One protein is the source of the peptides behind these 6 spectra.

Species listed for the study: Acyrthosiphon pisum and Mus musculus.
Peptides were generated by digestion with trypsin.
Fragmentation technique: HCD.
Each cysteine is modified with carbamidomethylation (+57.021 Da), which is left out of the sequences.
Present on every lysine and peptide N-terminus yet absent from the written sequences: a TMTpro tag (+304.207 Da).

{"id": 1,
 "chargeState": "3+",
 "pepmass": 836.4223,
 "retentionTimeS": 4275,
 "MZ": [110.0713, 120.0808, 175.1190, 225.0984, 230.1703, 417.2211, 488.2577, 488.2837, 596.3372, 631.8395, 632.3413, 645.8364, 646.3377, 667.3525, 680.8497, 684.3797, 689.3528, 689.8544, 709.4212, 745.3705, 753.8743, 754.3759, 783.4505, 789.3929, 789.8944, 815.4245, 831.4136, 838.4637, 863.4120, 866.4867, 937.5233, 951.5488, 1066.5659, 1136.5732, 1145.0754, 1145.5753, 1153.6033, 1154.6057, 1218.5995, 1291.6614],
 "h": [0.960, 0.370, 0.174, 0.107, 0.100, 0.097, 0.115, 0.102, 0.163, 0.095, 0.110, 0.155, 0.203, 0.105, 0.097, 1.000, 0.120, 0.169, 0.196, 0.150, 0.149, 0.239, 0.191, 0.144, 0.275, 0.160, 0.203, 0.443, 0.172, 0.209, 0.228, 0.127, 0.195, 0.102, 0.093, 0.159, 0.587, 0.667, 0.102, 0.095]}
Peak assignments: 175.1190 -> y1 +R, 417.2211 -> y4 +GQG, 488.2577 -> y5 +A, 684.3797 -> y7 +PV, 783.4505 -> y8 +V, 596.3372 -> b3 +GFS, 709.4212 -> b4 +L, 838.4637 -> b5 +E, 951.5488 -> b6 +L, 1153.6033 -> b8 +SD, 645.8364 -> b9++ +H, 689.3528 -> b10++ +S, 753.8743 -> b11++ +E, 789.3929 -> b12++ +A, 667.3525 -> y7-NH3, 866.4867 -> y9-CH4SO, 937.5233 -> y10-CH4SO, 1066.5659 -> y11-CH4SO, 225.0984 -> int(HS), 110.0713 -> immonium H, 120.0808 -> immonium F, 646.3377 -> b9++ isotope, 689.8544 -> b10++ isotope, 754.3759 -> b11++ isotope, 1154.6057 -> b8 isotope
Sequence: GFSLELSDHSEAM[+15.9949]VPVAGQGR
Estimated probability: 99%
Not ruled out: none

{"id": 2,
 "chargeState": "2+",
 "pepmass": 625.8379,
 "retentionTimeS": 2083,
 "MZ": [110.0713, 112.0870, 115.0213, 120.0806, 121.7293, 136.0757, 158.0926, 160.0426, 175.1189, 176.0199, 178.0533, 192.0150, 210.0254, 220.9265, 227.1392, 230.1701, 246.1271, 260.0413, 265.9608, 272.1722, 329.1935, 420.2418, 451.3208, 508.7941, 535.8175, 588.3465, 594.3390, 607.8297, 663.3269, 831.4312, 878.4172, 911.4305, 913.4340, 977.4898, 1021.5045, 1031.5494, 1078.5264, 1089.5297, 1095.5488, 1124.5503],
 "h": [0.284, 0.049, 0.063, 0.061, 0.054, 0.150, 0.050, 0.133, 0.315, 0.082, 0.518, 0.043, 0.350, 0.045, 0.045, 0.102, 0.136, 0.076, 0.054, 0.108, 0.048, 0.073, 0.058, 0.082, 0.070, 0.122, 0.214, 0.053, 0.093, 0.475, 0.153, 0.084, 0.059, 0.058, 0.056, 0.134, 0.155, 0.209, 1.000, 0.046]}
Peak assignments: 175.1189 -> y1 +R, 588.3465 -> y5, 831.4312 -> y8 +GGE, 420.2418 -> b1 +D, 663.3269 -> b4 +GGE, 878.4172 -> b6 +SQ, 977.4898 -> b7 +V, 158.0926 -> y1-NH3, 112.0870 -> immonium R-NH3
Sequence: DGGESQVVR
Estimated probability: 98%
Not ruled out: none

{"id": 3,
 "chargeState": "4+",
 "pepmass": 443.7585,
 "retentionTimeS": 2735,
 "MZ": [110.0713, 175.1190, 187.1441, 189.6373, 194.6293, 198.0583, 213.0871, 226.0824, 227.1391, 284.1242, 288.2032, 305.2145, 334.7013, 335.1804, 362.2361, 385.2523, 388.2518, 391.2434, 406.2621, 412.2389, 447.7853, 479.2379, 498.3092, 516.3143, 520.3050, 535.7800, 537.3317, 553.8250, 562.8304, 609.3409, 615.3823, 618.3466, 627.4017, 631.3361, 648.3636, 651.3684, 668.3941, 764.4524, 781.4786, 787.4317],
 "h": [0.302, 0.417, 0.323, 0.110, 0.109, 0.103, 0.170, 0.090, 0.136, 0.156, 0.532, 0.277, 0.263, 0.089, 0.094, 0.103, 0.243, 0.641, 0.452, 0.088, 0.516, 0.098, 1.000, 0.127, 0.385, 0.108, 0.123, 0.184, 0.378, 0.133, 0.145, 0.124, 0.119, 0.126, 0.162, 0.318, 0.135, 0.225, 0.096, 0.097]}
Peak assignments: 175.1190 -> y1 +R, 288.2032 -> y2 +L, 668.3941 -> y5 +SHR, 334.7013 -> y5++, 781.4786 -> y6 +I, 391.2434 -> y6++, 447.7853 -> y7++ +I, 498.3092 -> y8++ +T, 562.8304 -> y9++ +E, 406.2621 -> b1 +T, 520.3050 -> b2 +N, 648.3636 -> b3 +Q, 651.3684 -> y5-NH3, 764.4524 -> y6-NH3, 553.8250 -> y9-H2O++, 618.3466 -> y10-NH3++, 631.3361 -> b3-NH3, 110.0713 -> immonium H, 305.2145 -> intact tag
Sequence: TNQETIISHRLR
Estimated probability: 99%
Not ruled out: none

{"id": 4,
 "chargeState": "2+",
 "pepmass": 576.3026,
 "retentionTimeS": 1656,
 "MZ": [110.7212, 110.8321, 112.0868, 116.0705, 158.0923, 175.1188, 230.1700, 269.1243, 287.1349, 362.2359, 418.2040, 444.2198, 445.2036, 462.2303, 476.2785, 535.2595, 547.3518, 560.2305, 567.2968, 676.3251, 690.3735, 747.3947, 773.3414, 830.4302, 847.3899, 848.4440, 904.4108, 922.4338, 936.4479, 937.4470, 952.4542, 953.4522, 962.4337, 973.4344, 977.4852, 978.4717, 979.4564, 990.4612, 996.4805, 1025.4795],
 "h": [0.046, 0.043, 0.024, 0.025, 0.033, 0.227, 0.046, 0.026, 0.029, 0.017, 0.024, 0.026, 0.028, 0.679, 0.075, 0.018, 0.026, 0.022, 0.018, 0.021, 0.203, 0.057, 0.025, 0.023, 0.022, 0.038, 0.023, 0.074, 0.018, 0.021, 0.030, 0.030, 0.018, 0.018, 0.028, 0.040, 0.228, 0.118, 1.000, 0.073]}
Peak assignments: 175.1188 -> y1 +R, 462.2303 -> y4 +GTE, 676.3251 -> y6 +VD, 362.2359 -> b1 +G, 476.2785 -> b2 +N, 690.3735 -> b4 +VD, 747.3947 -> b5 +G, 848.4440 -> b6 +T, 977.4852 -> b7 +E, 158.0923 -> y1-NH3, 287.1349 -> y2-NH3, 444.2198 -> y4-H2O, 445.2036 -> y4-NH3, 560.2305 -> y5-NH3, 773.3414 -> y7-NH3, 830.4302 -> b6-H2O, 547.3518 -> a3, 567.2968 -> precursor-H2O++, 112.0868 -> immonium R-NH3
Sequence: GNVDGTER
Estimated probability: 99%
Not ruled out: none

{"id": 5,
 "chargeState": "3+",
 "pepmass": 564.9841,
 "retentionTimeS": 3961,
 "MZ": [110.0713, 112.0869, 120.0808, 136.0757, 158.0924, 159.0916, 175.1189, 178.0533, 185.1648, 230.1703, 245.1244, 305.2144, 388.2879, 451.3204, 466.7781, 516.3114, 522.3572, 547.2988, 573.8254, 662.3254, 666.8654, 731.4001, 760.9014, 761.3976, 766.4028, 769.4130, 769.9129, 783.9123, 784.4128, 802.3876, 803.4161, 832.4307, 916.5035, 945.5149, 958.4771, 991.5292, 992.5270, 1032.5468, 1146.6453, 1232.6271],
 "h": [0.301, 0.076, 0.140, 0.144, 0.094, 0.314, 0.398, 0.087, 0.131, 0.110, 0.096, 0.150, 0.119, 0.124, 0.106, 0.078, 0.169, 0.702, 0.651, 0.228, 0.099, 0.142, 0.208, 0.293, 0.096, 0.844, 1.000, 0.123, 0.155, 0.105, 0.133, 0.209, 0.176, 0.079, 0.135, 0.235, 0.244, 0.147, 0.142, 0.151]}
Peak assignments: 175.1189 -> y1 +R, 547.2988 -> y4 +WVS, 662.3254 -> y5 +D, 761.3976 -> y6 +V, 832.4307 -> y7 +A, 945.5149 -> y8 +L, 1032.5468 -> y9 +S, 1232.6271 -> y11 +AE, 466.7781 -> b6++, 516.3114 -> b7++ +V, 1146.6453 -> b8 +D, 573.8254 -> b8++, 666.8654 -> b9++ +W, 158.0924 -> y1-NH3, 245.1244 -> y2-NH3, 731.4001 -> b4-NH3, 112.0869 -> immonium R-NH3, 159.0916 -> immonium W, 305.2144 -> intact tag
Sequence: RAESLAVDWVSR
Estimated probability: 99%
Not ruled out: none

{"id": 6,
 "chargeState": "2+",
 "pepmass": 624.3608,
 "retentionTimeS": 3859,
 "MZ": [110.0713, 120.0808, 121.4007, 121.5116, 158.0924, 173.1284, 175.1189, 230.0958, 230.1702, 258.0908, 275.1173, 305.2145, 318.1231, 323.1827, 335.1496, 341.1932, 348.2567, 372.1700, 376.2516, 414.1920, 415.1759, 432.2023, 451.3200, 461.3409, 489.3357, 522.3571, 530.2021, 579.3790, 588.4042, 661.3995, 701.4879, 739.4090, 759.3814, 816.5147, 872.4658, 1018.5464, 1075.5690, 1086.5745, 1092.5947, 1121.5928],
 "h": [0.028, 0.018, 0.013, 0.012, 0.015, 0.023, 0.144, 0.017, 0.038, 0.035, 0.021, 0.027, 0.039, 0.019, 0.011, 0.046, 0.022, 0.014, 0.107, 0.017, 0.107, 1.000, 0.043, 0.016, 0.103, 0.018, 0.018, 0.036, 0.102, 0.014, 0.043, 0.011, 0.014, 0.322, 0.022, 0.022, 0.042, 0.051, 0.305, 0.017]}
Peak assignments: 175.1189 -> y1 +R, 335.1496 -> y2 +C, 432.2023 -> y3 +P, 759.3814 -> y6 +VLD, 872.4658 -> y7 +I, 376.2516 -> b1 +A, 489.3357 -> b2 +I, 588.4042 -> b3 +V, 701.4879 -> b4 +L, 816.5147 -> b5 +D, 158.0924 -> y1-NH3, 318.1231 -> y2-NH3, 414.1920 -> y3-H2O, 415.1759 -> y3-NH3, 530.2021 -> y4-NH3, 348.2567 -> a1, 461.3409 -> a2, 230.0958 -> int(PC-CO), 258.0908 -> int(PC), 305.2145 -> intact tag
Sequence: AIVLDPCR
Estimated probability: 99%
Not ruled out: none

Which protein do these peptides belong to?
Low-density lipoprotein receptor-related protein 2 (Lrp2, A2ARV4, Mus musculus).